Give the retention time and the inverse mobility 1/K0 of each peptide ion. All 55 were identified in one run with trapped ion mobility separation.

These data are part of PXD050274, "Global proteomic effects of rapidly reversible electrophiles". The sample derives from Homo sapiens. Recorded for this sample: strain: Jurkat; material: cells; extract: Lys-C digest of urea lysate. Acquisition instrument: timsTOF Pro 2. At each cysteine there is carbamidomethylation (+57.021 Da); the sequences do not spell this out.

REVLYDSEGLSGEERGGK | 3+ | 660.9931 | 22.8 min | 0.907
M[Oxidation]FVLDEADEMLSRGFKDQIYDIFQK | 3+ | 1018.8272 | 49.4 min | 1.107
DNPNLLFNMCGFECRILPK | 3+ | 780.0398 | 45.3 min | 0.882
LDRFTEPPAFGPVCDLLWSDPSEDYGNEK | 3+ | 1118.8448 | 46.2 min | 1.047
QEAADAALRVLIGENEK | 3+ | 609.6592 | 37.2 min | 0.910
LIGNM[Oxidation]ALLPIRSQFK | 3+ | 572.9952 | 35.5 min | 0.856
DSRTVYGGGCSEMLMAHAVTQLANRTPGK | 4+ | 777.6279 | 35.7 min | 0.983
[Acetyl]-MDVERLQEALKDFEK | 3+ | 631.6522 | 46.6 min | 0.856
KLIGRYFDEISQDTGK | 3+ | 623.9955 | 29.4 min | 0.841
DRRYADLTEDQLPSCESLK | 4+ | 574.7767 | 29.0 min | 0.848
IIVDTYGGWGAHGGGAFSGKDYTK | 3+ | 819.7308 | 31.4 min | 1.026
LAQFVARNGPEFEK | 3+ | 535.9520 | 27.4 min | 0.800
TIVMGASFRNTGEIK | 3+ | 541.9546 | 28.6 min | 0.859
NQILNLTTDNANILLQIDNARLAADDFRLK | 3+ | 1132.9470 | 47.2 min | 1.142
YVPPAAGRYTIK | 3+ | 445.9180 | 24.4 min | 0.784
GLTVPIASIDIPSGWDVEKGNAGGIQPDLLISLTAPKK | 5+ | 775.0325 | 49.0 min | 1.015
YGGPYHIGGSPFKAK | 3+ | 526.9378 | 25.2 min | 0.810
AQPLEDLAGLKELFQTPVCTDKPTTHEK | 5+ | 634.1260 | 41.4 min | 0.831
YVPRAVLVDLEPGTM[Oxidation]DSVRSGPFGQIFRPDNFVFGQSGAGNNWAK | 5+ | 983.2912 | 45.4 min | 1.108
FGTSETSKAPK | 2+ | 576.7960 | 15.3 min | 0.889
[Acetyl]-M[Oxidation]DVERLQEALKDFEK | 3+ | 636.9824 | 42.5 min | 0.856
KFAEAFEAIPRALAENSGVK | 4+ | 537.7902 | 37.3 min | 0.786
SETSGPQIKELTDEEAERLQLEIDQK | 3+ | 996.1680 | 37.3 min | 0.997
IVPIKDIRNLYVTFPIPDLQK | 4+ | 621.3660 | 44.0 min | 0.924
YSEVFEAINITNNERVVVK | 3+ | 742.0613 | 37.4 min | 0.940
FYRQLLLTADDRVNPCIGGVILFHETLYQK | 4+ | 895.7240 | 42.6 min | 1.088
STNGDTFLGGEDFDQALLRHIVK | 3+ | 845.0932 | 41.7 min | 0.995
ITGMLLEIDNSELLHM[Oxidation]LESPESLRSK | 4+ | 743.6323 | 44.7 min | 0.944
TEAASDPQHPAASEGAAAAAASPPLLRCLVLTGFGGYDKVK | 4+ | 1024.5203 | 43.0 min | 1.205
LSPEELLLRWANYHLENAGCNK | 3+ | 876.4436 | 46.4 min | 1.035
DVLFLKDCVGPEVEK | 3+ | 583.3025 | 35.7 min | 0.838
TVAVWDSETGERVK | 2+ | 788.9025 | 25.8 min | 1.041
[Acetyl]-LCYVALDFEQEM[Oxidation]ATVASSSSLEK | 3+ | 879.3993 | 53.4 min | 1.055
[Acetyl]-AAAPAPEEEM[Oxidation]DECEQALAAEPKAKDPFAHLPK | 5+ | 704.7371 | 28.0 min | 0.929
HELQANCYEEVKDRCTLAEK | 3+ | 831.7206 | 22.3 min | 0.942
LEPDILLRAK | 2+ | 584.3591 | 31.4 min | 0.926
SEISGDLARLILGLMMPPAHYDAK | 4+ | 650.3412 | 55.2 min | 0.882
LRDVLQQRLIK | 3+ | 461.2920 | 25.9 min | 0.749
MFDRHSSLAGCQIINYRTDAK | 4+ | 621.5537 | 27.4 min | 0.887
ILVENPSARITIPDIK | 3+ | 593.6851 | 35.9 min | 0.865
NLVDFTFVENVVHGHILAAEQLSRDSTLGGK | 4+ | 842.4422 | 49.1 min | 1.024
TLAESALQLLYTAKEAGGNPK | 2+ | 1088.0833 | 43.8 min | 1.273
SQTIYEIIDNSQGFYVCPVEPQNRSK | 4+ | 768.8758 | 41.0 min | 0.922
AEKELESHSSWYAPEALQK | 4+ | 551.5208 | 27.7 min | 0.805
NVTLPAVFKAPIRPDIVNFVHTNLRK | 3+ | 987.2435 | 40.3 min | 1.097
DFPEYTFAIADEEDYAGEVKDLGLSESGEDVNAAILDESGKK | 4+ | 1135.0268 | 46.2 min | 1.204
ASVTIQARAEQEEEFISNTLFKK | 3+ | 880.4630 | 41.9 min | 1.061
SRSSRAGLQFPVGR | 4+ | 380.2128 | 23.9 min | 0.741
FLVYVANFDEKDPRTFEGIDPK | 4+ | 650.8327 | 38.6 min | 0.907
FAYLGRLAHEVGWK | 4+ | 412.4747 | 35.3 min | 0.764
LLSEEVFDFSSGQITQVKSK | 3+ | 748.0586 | 38.9 min | 0.960
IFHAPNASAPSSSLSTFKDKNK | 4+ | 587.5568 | 24.8 min | 0.900
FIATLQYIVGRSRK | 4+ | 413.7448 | 33.4 min | 0.712
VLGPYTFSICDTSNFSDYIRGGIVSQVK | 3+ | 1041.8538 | 45.8 min | 1.069
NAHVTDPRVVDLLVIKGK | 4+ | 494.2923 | 31.7 min | 0.774